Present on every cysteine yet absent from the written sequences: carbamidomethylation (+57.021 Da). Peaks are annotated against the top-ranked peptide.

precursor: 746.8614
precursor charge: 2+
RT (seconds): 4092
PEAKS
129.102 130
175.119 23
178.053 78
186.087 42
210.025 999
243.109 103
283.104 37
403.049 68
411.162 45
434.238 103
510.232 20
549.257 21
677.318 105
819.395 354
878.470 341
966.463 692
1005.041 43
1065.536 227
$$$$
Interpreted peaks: 175.119 is y1 +R; 434.238 is y4 +SAT; 549.257 is y5 +D; 677.318 is y6 +Q; 819.395 is y8 +AA; 966.463 is y9 +F; 1065.536 is y10 +V; 186.087 is b2 +AN; 243.109 is b3 +G; 283.104 is b4-17; 411.162 is b5-17; 510.232 is b6-17
Ranked matches: {"ANGGQVFAAQDSATR": 0.99}
Mods: none; Mass error: +1.1 ppm; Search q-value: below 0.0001; Precursor neutral mass: 1491.708 Da; Residues the ladder does not order: A1-N2, G4-Q5, S12-T14

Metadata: The sample was prepared from Pseudomonas putida KT2440. The sample: strain: PaW85 (KT2440 isogenic); material: whole cells; genotype: rluA deletion; medium: M9 glucose + casamino acids; time: mid-log phase. The digestion used trypsin. Run on LTQ Orbitrap XL.